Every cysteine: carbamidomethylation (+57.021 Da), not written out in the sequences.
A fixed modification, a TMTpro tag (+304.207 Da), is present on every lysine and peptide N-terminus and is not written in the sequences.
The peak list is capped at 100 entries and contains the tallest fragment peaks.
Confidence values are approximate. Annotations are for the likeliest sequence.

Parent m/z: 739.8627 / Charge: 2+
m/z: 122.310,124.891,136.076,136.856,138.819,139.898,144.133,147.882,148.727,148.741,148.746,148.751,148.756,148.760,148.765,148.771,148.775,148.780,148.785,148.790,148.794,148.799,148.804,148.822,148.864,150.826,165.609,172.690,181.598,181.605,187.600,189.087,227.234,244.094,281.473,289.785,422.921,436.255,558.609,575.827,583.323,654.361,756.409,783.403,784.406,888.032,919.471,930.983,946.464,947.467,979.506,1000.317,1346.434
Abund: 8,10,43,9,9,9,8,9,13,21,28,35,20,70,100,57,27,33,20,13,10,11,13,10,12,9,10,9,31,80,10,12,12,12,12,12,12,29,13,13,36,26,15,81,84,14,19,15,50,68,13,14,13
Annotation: [(436.255, "b1 +M"), (583.323, "b2 +F"), (654.361, "b3 +A"), (783.403, "b4 +E"), (946.464, "b5 +Y"), (244.094, "y2-18"), (136.076, "Y immonium")]
Sequence: MFAEYLASEN (almost certain)
PTMs: only the fixed ones
Calculated monoisotopic mass: 1477.7084 Da
Intensity explained: 21%
Bond coverage: 5 of 9
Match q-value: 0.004
Source protein: Coatomer subunit epsilon (Cope, O89079)
Precursor neutral mass: 1477.711 Da
Peptide ends: one end was not made by the enzyme
Residues whose order the peaks leave open: L6-N10

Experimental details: The sample under study is from Mus musculus. Reduction, alkylation, SP3 cleanup, trypsin/Lys-C digestion, TMTpro-16plex labelling, pooling, basic pH reverse-phase fractionation (24 fractions, 12 analysed), stage-tip desalting, LC-MS/MS on Orbitrap Eclipse. The sample: multiplex: pooled TMTpro-16plex channels of mixed experimental conditions. The protease here was trypsin. Instrument: Orbitrap Eclipse; fragmentation: HCD.